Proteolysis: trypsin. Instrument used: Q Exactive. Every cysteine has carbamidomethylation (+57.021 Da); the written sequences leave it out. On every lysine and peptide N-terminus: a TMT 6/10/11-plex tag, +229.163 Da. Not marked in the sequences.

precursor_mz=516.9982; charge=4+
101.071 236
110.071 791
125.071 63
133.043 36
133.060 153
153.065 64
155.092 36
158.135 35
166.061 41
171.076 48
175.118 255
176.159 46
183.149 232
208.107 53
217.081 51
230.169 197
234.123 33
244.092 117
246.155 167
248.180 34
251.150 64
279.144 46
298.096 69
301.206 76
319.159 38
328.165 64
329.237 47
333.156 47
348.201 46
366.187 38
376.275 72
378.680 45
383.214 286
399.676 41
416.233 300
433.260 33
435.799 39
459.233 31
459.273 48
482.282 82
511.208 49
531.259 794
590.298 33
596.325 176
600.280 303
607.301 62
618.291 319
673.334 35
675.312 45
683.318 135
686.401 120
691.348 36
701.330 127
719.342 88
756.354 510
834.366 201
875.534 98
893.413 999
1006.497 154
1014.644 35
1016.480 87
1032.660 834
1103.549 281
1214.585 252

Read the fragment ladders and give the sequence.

For the precursor at m/z 516.9982 in charge state 4+, the neutral mass is 2063.964 Da.

y fragments, read from the C-terminus, starting with one water and one proton (19.018):
y1 175.118: +156.100 = R
y2 246.155: +71.037 = A
y3 383.214: +137.059 = H
y4 482.282: +99.068 = V
y5 596.325: +114.043 = N
y6 756.354: +160.029 = C(+57.02)
y7 893.413: +137.059 = H
y8 1006.497: +113.084 = L/I
y9 1103.549: +97.052 = P
The last y ion falls 961.42 short of MH+, which corresponds to an open gap

The b-ion series, read from the N-terminus, with a start of 1.007 (one proton):
b1 301.206: +300.199 = A with the terminal +229.16
b2 416.233: +115.027 = D
b3 531.259: +115.026 = D
b4 618.291: +87.032 = S
b5 719.342: +101.051 = T
b6 834.366: +115.024 = D

Joining the ladders at b 834.366 and y 1103.549: 128.06 = Q

Peptide match ADDSTDQPIHCNVHAR; calc. mass 2063.965 Da. The steps do not tell L from I, so the letters chosen there are not shown by the ladders.

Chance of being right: 0.99
Assigned peaks: immonium Q at 101.071 | immonium H at 110.071 | immonium C(cam) at 133.043 | y1 at 175.118 | internal TD at 217.081 | tag ion at 230.169 | internal DQ at 244.092 | y2 at 246.155 | internal IH at 251.150 | internal HC at 298.096 | b1 at 301.206 | internal PIH at 348.201 | y3-NH3 at 366.187 | y6++ at 378.680 | y3 at 383.214 | b2 at 416.233 | y4 at 482.282 | internal HCNV at 511.208 | b3 at 531.259 | a4 at 590.298 | y5 at 596.325 | b4-H2O at 600.280 | b4 at 618.291 | a5 at 691.348 | b5-H2O at 701.330 | b5 at 719.342 | y6 at 756.354 | b6 at 834.366 | y7 at 893.413 | y8 at 1006.497 | y9 at 1103.549 | y10-NH3 at 1214.585